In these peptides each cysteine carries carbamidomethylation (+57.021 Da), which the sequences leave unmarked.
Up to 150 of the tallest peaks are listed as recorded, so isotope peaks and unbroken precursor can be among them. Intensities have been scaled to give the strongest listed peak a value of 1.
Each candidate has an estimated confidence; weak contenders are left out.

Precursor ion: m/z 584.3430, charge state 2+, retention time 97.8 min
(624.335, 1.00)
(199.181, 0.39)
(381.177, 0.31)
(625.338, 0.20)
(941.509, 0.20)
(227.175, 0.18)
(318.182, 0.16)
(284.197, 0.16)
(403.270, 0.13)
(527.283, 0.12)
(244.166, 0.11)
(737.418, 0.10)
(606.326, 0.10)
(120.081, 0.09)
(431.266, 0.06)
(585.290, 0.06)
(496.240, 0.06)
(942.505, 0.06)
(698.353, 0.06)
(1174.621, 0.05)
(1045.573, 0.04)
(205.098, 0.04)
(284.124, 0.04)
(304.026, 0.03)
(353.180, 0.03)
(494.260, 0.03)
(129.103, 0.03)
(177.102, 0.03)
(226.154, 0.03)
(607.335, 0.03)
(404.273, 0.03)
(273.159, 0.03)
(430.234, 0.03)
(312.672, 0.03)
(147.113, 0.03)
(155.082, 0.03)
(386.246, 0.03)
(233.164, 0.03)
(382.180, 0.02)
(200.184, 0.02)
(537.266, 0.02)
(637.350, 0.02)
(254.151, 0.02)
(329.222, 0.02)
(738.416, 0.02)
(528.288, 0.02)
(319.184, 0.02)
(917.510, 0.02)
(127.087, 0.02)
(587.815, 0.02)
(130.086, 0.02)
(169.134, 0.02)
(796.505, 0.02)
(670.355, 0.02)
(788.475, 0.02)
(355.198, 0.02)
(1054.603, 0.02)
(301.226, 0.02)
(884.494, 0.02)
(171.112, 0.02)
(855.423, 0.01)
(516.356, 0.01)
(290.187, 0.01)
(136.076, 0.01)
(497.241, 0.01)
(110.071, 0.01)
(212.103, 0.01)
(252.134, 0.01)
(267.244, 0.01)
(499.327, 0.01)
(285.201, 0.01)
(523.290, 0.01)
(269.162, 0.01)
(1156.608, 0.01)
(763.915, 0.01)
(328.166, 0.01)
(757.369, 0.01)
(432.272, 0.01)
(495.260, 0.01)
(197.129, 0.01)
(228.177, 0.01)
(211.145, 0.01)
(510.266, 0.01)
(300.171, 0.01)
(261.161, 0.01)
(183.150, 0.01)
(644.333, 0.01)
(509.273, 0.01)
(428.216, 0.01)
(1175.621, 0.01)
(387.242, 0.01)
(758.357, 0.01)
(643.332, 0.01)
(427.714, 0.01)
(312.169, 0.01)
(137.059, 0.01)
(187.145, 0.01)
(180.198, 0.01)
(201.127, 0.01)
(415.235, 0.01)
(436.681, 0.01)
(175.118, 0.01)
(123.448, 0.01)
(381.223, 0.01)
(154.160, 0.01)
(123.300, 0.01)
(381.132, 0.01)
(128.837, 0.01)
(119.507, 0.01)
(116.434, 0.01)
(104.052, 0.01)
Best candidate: LLGFIPPGEPK [very strong]
Mods: none | Formula: C57H90N12O14 | Calculated monoisotopic mass: 1166.6699 Da | Intensity explained: 80% | Bonds covered: 9 of 10 | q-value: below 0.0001 | Source protein: Flagellar motor protein (motA, A0AAI8QHN4) | Protein positions: 241-251 | Precursor neutral mass: 1166.671 Da | Residues whose order the peaks leave open: G8-E9
Fragment ions:
120.081 Imm-F
127.087 internal-PG-CO
129.103 y1-H2O
130.086 y1-NH3
147.113 y1
155.082 internal-PG
171.112 internal-LG
177.102 internal-GF-CO
183.150 internal-IP-CO
199.181 a2
200.184 a2 13C
205.098 internal-GF
211.145 internal-IP
226.154 y2-H2O
227.175 b2
228.177 b2 13C
233.164 internal-FI-CO
244.166 y2
252.134 internal-PPG
261.161 internal-FI
284.124 internal-PGE
284.197 b3
285.201 b3 13C
312.672 y6^2
318.182 internal-LGF
319.184 internal-LGF 13C
355.198 y3-H2O
381.177 internal-PPGE
382.180 internal-PPGE 13C
403.270 a4
404.273 a4 13C
415.235 internal-GFIP
430.234 y4
431.266 b4
432.272 b4 13C
509.273 y5-H2O
527.283 y5
528.288 y5 13C
606.326 y6-H2O
607.335 y6-H2O 13C
624.335 y6
625.338 y6 13C
737.418 y7
738.416 y7 13C
884.494 y8
941.509 y9
942.505 y9 13C
1054.603 y10

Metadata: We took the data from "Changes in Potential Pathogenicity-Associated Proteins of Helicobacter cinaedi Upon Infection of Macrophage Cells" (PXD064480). The specimen is from Helicobacter cinaedi CCUG 18818 = ATCC BAA-847. Conditions of this sample: strain: ATCC BAA-847. The enzyme used for digestion was trypsin. Instrument | Q Exactive HF.